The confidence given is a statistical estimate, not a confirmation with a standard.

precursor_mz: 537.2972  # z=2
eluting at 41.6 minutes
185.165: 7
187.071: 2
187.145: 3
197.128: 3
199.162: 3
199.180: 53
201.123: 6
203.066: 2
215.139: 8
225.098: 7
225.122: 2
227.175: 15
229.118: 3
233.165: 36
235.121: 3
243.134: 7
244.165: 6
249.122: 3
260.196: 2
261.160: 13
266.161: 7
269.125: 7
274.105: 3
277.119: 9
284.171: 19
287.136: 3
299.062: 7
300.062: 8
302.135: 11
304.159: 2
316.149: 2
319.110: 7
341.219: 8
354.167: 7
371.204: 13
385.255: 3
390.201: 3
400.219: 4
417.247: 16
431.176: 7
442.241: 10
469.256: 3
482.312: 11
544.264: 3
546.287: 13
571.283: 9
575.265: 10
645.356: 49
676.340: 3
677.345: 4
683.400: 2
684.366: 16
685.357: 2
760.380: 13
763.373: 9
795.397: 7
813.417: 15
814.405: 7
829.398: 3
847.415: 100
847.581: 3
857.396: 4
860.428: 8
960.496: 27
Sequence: LLSDVELER [very high]
PTMs: none
Monoisotopic mass: 1072.5764 Da
Matched intensity: 52%
Backbone bonds with an ion: 7 of 8
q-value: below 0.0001
Protein: Dynein regulatory complex subunit 2 (LMXM_28_0050, E9AZG6)
Protein positions: 16-24
Precursor neutral mass: 1072.580 Da
Fragment ions: 304.159 -> y2; 417.247 -> y3; 546.287 -> y4; 645.356 -> y5; 760.380 -> y6; 847.415 -> y7; 960.496 -> y8; 227.175 -> b2; 287.136 -> y2-NH3; 400.219 -> y3-NH3; 829.398 -> y7-H2O; 199.180 -> a2; 201.123 -> internal LS; 203.066 -> internal SD; 215.139 -> internal EL-CO; 225.122 -> internal EL-H2O; 229.118 -> internal VE; 243.134 -> internal EL; 302.135 -> internal SDV; 316.149 -> internal LSD; 431.176 -> internal SDVE

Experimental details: The sample was taken from Leishmania mexicana MHOM/GT/2001/U1103. The sample: strain: MHOM/GT/2001/U1103 Cas9 T7; material: flagellar skeletons (axonemes) of promastigotes; genotype: parental (Cas9 T7); extract: detergent- and salt-insoluble flagellar skeleton fraction. Peptides were generated by digestion with trypsin. Recorded with HCD fragmentation (instrument: Q Exactive).